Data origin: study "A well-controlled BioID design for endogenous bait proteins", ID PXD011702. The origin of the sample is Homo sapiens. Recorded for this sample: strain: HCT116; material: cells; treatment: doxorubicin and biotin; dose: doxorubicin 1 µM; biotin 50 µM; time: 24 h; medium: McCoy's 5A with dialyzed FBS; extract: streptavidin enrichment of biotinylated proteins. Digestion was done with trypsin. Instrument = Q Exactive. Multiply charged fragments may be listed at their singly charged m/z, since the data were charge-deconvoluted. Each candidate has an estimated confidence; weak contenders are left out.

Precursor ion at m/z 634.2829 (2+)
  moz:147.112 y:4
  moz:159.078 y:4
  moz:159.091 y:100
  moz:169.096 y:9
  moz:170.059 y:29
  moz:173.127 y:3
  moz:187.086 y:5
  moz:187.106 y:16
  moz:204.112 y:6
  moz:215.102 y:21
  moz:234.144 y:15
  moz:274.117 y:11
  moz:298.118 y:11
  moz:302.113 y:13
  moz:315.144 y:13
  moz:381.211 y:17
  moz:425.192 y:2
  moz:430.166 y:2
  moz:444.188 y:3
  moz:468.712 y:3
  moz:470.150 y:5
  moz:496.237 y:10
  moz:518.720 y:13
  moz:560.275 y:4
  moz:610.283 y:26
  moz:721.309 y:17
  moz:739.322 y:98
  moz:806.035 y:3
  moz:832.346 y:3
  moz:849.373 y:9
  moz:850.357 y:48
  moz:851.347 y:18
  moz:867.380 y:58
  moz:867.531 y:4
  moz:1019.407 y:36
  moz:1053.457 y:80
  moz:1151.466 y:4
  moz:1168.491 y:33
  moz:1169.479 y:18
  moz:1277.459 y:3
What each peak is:
147.11 → y1
234.14 → y2
381.21 → y3
496.24 → y4
610.28 → y5
739.32 → y6
867.38 → y7
1053.46 → y8
1168.49 → y9
215.10 → b2
721.31 → y6-H2O
849.37 → y7-H2O
850.36 → y7-NH3
425.19 → y7-H2O++
518.72 → y8-NH3++
1151.47 → y9-NH3
187.11 → a2
274.12 → int DW-CO
302.11 → int DW
315.14 → int WQ
444.19 → int WQE
159.09 → immonium W
Candidates, best first:
#1 VDWQENDFSK - almost certain, 99%
Formula: C56H78N14O20 | Calculated mass: 1266.5517 Da | Neutral mass: 1266.551 Da | Residues the ladder does not order: none